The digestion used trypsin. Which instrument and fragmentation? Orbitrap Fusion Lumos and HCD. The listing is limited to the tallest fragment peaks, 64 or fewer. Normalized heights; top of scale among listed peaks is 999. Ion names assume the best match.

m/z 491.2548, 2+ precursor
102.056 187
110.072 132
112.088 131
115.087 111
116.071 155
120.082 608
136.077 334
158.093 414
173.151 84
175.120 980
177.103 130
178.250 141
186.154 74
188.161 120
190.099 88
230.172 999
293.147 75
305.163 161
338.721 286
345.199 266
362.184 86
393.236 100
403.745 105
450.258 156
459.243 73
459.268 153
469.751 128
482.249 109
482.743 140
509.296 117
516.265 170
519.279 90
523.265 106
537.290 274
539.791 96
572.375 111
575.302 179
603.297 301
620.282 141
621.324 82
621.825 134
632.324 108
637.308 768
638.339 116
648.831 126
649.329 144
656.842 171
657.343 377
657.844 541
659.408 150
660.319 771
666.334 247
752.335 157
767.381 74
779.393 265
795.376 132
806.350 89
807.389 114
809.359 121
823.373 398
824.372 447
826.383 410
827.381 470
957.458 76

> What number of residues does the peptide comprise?
7 residues in total.

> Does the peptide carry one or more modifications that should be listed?
Yes, it bears a TMT 6/10/11-plex tag on the N-terminus.

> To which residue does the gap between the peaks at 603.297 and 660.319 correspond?
Observed 57.022, residue mass 57.021, matched to glycine (G).

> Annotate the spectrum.
y1 (175.120), y5 (523.265), y6 (637.308), b1 (345.199), b2 (459.243), b3 (516.265), b4 (603.297), b5 (660.319), b6 (807.389), y1-NH3 (158.093), y2-NH3 (305.163), y3-NH3 (362.184), y6-NH3 (620.282), a4 (575.302), a5 (632.324), a6 (779.393), p-H2O++ (482.249), p-NH3++ (482.743), imm. R-NH3 (112.088), imm. F (120.082), cleaved tag (230.172)

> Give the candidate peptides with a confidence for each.
  (+229.16)-DNGSGFR 99%

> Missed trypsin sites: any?
Missed cleavages: none.

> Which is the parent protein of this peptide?
Putative anti-sigma regulatory factor, serine/threonine protein kinase (Dhaf_4432, B8FVN5), residues 90 to 96.

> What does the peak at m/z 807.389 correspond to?
At m/z 807.389: b6, corresponding to the first 6 residues (DNGSGF), charge 1+.

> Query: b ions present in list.
b1, b2, b3, b4, b5 and b6.